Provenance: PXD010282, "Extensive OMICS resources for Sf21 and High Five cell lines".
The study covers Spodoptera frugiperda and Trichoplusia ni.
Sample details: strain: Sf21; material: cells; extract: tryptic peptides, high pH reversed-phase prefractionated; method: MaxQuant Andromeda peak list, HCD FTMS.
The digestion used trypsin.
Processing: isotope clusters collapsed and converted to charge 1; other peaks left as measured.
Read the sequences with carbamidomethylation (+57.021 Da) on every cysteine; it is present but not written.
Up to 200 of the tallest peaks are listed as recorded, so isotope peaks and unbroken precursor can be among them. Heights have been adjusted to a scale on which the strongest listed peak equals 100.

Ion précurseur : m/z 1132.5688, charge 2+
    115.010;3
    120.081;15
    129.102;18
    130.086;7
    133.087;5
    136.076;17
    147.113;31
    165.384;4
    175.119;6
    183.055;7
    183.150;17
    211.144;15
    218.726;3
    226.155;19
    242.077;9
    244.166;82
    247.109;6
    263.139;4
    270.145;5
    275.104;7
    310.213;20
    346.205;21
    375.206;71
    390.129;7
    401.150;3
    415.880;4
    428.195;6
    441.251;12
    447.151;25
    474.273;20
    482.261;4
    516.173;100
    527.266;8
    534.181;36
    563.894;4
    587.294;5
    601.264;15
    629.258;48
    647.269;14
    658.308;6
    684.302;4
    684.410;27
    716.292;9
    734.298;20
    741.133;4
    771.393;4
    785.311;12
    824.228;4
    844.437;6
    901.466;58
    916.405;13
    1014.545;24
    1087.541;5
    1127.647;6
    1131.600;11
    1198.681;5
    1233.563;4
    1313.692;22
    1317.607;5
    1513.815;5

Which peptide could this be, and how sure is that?
QYDGSLSSIDALLGCPIVMPK - almost certain

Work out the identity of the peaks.
129.102 is y1-H2O, 130.086 is y1-NH3, 136.076 is immonium Y, 147.113 is y1, 183.150 is int PI-CO, 211.144 is int PI, 226.155 is y2-H2O, 244.166 is y2, 275.104 is b2-NH3, 310.213 is int PIV, 375.206 is y3, 390.129 is b3-NH3, 428.195 is int LGCP, 441.251 is int PIVM, 447.151 is b4-NH3, 474.273 is y4, 534.181 is b5-NH3, 647.269 is b6-NH3, 684.410 is y6, 734.298 is b7-NH3, 844.437 is y7, 901.466 is y8, 1014.545 is y9, 1127.647 is y10, 1198.681 is y11, 1233.563 is b12-NH3, 1313.692 is y12, 1513.815 is y14